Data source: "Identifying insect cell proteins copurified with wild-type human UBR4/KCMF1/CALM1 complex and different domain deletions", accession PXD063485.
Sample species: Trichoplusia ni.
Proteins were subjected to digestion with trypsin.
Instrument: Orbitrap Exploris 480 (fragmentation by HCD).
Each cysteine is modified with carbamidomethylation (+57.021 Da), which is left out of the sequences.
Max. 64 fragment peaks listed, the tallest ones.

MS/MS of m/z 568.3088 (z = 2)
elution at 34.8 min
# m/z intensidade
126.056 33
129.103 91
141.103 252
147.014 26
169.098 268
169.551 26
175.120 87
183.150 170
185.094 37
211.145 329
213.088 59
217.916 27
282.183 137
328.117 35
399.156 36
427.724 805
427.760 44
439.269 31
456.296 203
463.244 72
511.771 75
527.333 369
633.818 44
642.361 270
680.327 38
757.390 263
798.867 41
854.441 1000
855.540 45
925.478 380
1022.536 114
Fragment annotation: 854.441: y8+; 427.724: y8++; 925.478: y9+; 527.333: y5+; 211.145: b2+; 642.361: y6+; 169.098: internal-PA; 757.390: y7+; 141.103: internal-PA-CO; 456.296: y4+; 183.150: a2+; 282.183: b3+; 1022.536: y10+; 175.120: y1+; 511.771: y10++; 463.244: y9++; 213.088: internal-PD; 680.327: b7+; 185.094: internal-PD-CO; 399.156: internal-APDD; 328.117: internal-PDD; 439.269: y4-NH3+
Peptide call: LPAPDDAPALR (0.99)
Modifications: none | Calculated monoisotopic mass: 1134.6033 Da | Precursor error: -0.2 ppm | Bonds covered: 8 of 10 | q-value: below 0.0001 | Source protein: Helicase domino (LOC113504683, A0A7E5WQ72) | Taxon: Trichoplusia ni | Neutral mass: 1134.603 Da | Order not fixed by the main ion series: P8-L10